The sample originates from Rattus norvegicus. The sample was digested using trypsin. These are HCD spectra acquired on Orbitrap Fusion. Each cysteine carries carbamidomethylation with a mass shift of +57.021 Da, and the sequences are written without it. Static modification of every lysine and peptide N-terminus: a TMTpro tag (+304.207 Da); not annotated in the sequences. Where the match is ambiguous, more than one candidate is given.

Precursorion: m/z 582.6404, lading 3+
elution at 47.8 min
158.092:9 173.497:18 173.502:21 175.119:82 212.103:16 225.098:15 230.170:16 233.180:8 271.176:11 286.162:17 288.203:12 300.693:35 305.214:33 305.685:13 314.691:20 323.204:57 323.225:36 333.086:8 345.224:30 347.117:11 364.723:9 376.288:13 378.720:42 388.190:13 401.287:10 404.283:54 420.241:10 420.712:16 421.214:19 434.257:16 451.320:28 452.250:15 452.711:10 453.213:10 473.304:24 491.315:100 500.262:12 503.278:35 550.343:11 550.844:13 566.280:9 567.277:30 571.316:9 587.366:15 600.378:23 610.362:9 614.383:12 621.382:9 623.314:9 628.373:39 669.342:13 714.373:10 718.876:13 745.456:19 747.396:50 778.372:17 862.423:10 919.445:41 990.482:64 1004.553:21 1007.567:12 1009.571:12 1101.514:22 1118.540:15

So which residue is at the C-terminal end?
Arginine (R).

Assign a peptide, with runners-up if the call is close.
VSHQAGDCWLIR
ID confidence: near certain

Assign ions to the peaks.
491.32 is b2; 175.12 is y1; 990.48 is y8; 404.28 is b1; 747.40 is y5; 378.72 is b4^2; 919.45 is y7; 628.37 is b3; 305.21 is whole tag; 473.30 is b2-H2O; 600.38 is a3; 1101.51 is y9-NH3; 314.69 is b3^2; 1118.54 is y9; 587.37 is y4; 225.10 is internal SH; 305.69 is b3-H2O^2; 376.29 is a1; 500.26 is b7^2; 288.20 is y2; 271.18 is y2-NH3; 347.12 is internal CW; 862.42 is y6; 401.29 is y3; 158.09 is y1-NH3; 610.36 is b3-H2O; 333.09 is internal GDC

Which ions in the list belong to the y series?
y1, y2, y3, y4, y5, y6, y7, y8 and y9.

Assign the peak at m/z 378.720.
m/z 378.720 is b4^2: the first 4 residues (VSHQ), charge 2+.

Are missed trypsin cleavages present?
Zero.

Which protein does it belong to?
Major vault protein (Mvp, Q62667), residues 349 to 360.